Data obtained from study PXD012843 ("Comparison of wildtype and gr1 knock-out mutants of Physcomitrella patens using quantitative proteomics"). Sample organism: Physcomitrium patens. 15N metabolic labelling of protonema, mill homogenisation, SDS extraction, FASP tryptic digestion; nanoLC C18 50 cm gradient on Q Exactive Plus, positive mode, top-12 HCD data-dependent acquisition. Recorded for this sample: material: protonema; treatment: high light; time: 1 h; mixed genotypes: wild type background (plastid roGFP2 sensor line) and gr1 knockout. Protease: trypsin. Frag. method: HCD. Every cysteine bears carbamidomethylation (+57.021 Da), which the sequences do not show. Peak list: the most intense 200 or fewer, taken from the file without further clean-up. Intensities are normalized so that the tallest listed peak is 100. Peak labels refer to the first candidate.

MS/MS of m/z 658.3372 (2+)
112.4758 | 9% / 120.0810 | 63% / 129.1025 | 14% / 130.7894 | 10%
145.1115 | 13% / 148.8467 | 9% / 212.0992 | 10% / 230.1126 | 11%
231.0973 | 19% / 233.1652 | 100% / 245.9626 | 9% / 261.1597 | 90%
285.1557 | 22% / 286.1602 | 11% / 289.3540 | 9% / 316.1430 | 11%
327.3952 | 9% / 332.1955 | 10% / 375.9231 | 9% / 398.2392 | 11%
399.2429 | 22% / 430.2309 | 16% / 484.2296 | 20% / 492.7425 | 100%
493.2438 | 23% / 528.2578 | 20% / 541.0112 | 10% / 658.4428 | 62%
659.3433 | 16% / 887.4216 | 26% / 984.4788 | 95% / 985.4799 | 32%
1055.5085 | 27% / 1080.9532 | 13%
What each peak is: 120.0810 immonium F, 129.1025 y1-H2O, 230.1126 int TQ, 233.1652 a2, 261.1597 b2, 332.1955 b3, 430.2309 y4, 484.2296 y9-NH3 2+, 492.7425 y9 2+, 493.2438 y9 2+ isotope, 528.2578 y10 2+, 887.4216 y8, 984.4788 y9, 985.4799 y9 isotope, 1055.5085 y10
First choice: FLAPNNTQGPEK
Posterior probability: 0.90
Competing matches: none
Chemical formula: C58H90N16O19 | Share of listed intensity explained: 69% | Cleavages seen: 4 of 11 | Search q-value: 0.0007 | Species: Physcomitrium patens | Residues the ladder does not order: F1-L2, N5-Q8, G9-K12